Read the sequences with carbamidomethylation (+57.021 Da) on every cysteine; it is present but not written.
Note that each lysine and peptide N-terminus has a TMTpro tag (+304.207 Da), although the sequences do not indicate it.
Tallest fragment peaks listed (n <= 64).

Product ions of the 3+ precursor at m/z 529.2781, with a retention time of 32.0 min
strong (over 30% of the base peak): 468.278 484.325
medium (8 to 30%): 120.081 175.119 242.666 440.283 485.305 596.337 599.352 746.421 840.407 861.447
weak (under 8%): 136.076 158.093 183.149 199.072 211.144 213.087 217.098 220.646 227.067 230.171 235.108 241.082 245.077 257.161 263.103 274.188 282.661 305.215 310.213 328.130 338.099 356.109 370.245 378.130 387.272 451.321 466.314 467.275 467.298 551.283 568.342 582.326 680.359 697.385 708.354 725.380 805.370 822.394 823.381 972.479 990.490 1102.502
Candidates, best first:
* YQEDFDPLVR, high
Mods: only the fixed ones; Chemical formula: C66[13C]7H109N15[15N]2O22; Theoretical neutral mass: 1584.8109 Da; Precursor mass error: +1.0 ppm; Intensity explained: 90%; Backbone bonds with an ion: 9 of 9; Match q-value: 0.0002; From protein: Queuine tRNA-ribosyltransferase accessory subunit 2 (Qtrt2, B8ZXI1); Residues: 340-349; Precursor neutral mass: 1584.812 Da; Residues the ladder does not order: none
Peak labels: y4 (484.325), b1 (468.278), b2 (596.337), immonium F (120.081), b4 (840.407), a1 (440.283), y5 (599.352), y6 (746.421), y7 (861.447), y1 (175.119), y4 2+ (242.666), b4-NH3 (823.381), intact tag (305.215), y3 (387.272), b3 (725.380), y4-NH3 (467.298), internal DF-CO (235.108), y8 (990.490), internal PL (211.144), y2 (274.188), b3-NH3 (708.354), a2 (568.342), internal DF (263.103), internal PL-CO (183.149), internal ED-H2O (227.067), y2-NH3 (257.161), immonium Y (136.076), internal DP (213.087), b6 (1102.502), a3 (697.385), internal PLV (310.213), internal ED (245.077), y3-NH3 (370.245), y8-H2O (972.479), b4-H2O (822.394), y4-H2O (466.314), y1-NH3 (158.093), y5-NH3 (582.326), internal DFD (378.130)

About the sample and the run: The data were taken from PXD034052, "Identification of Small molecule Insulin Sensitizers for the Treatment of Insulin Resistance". The origin of the sample is Mus musculus. The sample: multiplex: pooled TMTpro-16plex channels of mixed experimental conditions. Enzyme: trypsin. Measured on Orbitrap Eclipse (HCD).